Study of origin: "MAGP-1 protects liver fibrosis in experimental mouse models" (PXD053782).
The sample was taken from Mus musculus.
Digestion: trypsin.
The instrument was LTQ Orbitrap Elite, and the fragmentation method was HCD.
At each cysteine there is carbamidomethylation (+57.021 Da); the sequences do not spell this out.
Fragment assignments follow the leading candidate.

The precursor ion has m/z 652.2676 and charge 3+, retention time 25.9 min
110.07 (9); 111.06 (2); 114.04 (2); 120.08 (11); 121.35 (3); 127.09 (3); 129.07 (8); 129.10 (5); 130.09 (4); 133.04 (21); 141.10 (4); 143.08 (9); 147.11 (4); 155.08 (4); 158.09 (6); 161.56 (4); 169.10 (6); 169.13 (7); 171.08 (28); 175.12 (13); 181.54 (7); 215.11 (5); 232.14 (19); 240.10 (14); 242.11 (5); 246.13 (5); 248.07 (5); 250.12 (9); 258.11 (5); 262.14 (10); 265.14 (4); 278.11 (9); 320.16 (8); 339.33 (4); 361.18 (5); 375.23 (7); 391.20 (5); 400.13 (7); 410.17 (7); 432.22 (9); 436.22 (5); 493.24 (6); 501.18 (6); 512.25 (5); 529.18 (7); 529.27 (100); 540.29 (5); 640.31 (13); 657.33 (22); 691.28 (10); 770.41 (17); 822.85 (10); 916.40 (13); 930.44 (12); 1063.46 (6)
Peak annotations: 175.12 y(1) +R, 232.14 y(2) +G, 361.18 y(3) +E, 432.22 y(4) +A, 529.27 y(5) +P, 265.14 y(5)^2, 657.33 y(6) +Q, 770.41 y(7) +L, 930.44 y(8) +C, 258.11 b(2) +EQ, 158.09 y(1)-NH3, 215.11 y(2)-NH3, 512.25 y(5)-NH3, 640.31 y(6)-NH3, 320.16 y(6)-H2O^2, 240.10 b(2)-H2O, 400.13 b(3)-H2O, 501.18 b(4)-H2O, 141.10 internal-PA-CO, 169.10 internal-PA, 133.04 imm C(cam)
Best candidate: EQCTMGTGCCLQPAEGR, probability 99%
Mods: only the fixed ones; Formula: C74H123N25O29S4; Theoretical neutral mass: 1953.7801 Da; Error: +0.4 ppm; Matched intensity: 56%; Cleavages seen: 9 of 16